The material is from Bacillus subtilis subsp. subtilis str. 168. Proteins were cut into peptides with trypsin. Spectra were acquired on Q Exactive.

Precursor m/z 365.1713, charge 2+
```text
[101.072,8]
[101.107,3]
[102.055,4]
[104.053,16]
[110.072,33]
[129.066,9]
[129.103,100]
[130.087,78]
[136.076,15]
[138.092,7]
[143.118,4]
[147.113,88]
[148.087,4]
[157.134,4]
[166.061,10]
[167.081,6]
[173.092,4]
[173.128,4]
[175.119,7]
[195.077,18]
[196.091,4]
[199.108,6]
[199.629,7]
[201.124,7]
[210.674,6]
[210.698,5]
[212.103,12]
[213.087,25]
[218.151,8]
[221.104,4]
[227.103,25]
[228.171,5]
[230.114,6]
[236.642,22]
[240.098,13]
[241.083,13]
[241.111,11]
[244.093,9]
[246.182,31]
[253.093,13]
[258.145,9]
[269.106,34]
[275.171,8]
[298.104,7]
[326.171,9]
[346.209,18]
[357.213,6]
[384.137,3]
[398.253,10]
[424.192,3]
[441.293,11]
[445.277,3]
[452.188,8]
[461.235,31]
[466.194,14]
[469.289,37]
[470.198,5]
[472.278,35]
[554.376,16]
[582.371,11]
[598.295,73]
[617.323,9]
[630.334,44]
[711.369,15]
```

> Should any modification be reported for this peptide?
None to report.

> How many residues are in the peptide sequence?
Its length is 7 residues.

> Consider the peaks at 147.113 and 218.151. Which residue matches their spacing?
That is a gap of 71.038, so it matches alanine (A) (residue mass 71.037).

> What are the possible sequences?
MHDAGAK, probability 0.99

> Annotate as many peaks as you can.
147.113 = y1 +K, 218.151 = y2 +A, 275.171 = y3 +G, 346.209 = y4 +A, 461.235 = y5 +D, 598.295 = y6 +H, 269.106 = b2 +MH, 384.137 = b3 +D, 129.103 = y1-H2O, 130.087 = y1-NH3, 201.124 = y2-NH3, 258.145 = y3-NH3, 241.111 = a2, 244.093 = internal-DAG, 101.107 = Imm-K, 104.053 = Imm-M, 110.072 = Imm-H

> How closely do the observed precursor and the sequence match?
With a calculated m/z of 365.1711, the error comes to +0.7 ppm.

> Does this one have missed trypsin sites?
Missed sites: 0.

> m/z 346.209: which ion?
It is y4 at m/z 346.209: the last 4 residues (AGAK), charge 1+.

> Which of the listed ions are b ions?
b2 and b3.